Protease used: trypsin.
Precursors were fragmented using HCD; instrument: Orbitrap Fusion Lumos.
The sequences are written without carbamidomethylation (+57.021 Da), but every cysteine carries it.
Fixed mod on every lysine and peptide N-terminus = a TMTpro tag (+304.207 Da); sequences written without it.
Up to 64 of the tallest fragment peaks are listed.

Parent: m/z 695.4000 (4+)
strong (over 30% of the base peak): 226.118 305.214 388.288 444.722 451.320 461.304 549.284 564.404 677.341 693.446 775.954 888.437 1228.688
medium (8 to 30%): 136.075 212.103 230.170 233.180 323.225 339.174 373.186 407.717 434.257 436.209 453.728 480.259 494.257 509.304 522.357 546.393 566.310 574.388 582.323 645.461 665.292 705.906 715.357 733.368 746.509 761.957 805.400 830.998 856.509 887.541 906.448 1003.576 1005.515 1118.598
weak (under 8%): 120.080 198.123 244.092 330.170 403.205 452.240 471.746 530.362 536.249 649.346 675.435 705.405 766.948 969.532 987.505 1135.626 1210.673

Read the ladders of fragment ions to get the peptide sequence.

The precursor at m/z 695.4000 with charge 4+ has a neutral mass of 2777.571 Da.

The y ladder begins at 19.018 (water plus a proton) and is read from the C-terminus:
y1 451.320: +432.302 = K(+304.21)
y2 564.404: +113.084 = L/I
y3 693.446: +129.042 = E
y4 856.509: +163.063 = Y
y5 1003.576: +147.067 = F
y7 1228.688: +225.112 = possibly P + Q
Subtract the last y ion from the whole peptide (MH+): 1549.89 = a gap, not read here

b series, N-terminal end first, starting from the mass of a proton (1.007):
b1 434.257: +433.250 = E with the terminal +304.21
b2 549.284: +115.027 = D
b3 677.341: +128.057 = Q
b4 805.400: +128.059 = Q
b5 906.448: +101.048 = T
b6 1005.515: +99.067 = V
b7 1118.598: +113.083 = L/I

Given the precursor mass, the b ion at 1118.598 and the y ion at 1228.688 break bonds that are 432.30 apart: K(+304.21)

The steps fix EDQQTVLK{225.112}FYELK, where a mass stands for residues that they leave open. L stands for leucine or isoleucine, which have the same mass.

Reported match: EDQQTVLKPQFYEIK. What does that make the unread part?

PQ accounts for the 225.112 gap (calc. 225.111).
Its calculated mass is 2777.579 Da, and the precursor gives 2777.571.

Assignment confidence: firm
Ion assignments: 451.32 = y1, 549.28 = b2, 775.95 = b8++, 677.34 = b3, 305.21 = whole tag, 1228.69 = y7, 564.40 = y2, 226.12 = internal PQ, 888.44 = b5-H2O, 693.45 = y3, 434.26 = b1, 805.40 = b4, 546.39 = y2-H2O, 856.51 = y4, 906.45 = b5, 373.19 = internal PQF, 1003.58 = y5, 136.08 = immonium Y, 1005.52 = b6, 645.46 = internal VLK, 1118.60 = b7, 887.54 = y9++, 831.00 = y8++, 746.51 = internal TVLK, 665.29 = internal PQFYE, 766.95 = b8-H2O++, 987.51 = b6-H2O, 1210.67 = y7-H2O, 198.12 = internal PQ-CO, 675.44 = y3-H2O, 649.35 = a3, 120.08 = immonium F, 530.36 = internal KP, 536.25 = internal PQFY, 244.09 = internal DQ